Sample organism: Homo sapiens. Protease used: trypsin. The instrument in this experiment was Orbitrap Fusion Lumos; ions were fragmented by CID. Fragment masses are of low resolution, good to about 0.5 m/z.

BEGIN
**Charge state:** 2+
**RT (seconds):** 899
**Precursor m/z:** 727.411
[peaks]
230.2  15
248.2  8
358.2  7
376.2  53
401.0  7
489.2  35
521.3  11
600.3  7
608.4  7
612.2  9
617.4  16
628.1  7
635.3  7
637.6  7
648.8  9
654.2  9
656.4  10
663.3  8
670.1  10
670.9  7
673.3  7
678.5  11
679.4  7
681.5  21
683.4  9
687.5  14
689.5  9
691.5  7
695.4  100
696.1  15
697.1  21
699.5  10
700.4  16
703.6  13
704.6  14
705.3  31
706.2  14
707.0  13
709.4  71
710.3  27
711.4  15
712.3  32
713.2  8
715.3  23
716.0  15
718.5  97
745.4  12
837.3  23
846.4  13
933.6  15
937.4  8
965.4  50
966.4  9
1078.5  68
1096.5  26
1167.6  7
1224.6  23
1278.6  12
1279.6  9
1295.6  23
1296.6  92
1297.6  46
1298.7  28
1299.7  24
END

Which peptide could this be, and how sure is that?
(+229.16)-GAM(+31.99)STQQIK(+229.16)
Confidence in the match: 90%

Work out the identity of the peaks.
376.2: y1 +K(+229.16)
489.2: y2 +I
617.4: y3 +Q
745.4: y4 +Q
846.4: y5 +T
933.6: y6 +S
1096.5: y7 +M(+31.99)
1167.6: y8 +A
521.3: b3 +(+229.16)-GAM(+31.99)
608.4: b4 +S
709.4: b5 +T
837.3: b6 +Q
965.4: b7 +Q
1078.5: b8 +I
600.3: y3-NH3
718.5: prec-H2O++
710.3: b5 13C
966.4: b7 13C

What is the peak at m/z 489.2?
The identity of the m/z 489.2 peak is y2: the last 2 residues (IK), charge 1+.

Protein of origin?
Alanine--tRNA ligase, cytoplasmic (AARS1, P49588), residues 642 to 650.